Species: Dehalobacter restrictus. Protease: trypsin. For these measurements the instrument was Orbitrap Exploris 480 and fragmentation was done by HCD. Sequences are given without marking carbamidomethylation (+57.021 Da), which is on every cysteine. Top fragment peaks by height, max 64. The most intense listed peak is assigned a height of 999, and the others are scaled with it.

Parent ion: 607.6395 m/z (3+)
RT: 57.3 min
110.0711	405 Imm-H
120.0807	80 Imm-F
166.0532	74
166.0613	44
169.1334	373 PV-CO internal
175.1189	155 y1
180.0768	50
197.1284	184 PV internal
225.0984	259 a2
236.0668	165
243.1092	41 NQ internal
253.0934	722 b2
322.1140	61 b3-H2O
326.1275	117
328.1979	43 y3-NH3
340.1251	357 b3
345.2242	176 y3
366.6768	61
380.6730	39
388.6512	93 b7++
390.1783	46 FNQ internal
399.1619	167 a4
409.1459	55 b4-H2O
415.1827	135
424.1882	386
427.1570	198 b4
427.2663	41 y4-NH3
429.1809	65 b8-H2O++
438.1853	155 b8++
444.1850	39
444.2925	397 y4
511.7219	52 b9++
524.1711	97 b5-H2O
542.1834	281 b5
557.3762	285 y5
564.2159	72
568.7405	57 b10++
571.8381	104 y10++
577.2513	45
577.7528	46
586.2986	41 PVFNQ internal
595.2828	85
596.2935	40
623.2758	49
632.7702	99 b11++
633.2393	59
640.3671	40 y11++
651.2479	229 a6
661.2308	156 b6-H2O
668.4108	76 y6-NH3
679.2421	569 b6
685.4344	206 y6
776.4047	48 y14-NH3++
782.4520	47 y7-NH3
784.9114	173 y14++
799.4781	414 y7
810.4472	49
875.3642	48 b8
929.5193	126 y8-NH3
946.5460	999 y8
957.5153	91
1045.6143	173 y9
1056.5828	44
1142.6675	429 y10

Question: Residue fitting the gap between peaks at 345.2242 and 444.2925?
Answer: Difference 99.0683, in line with valine (V) (residue mass 99.0684).

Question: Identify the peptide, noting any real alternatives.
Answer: DHSSDHPVFNQIVGLR
Reliability: confident

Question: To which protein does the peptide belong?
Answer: Glutamine--tRNA ligase (glnS, A0A857DLR3), residues 544 to 559.

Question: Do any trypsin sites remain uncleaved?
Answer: No missed sites.

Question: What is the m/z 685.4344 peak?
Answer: The identity of the m/z 685.4344 peak is y6: the last 6 residues (QIVGLR), charge 1+.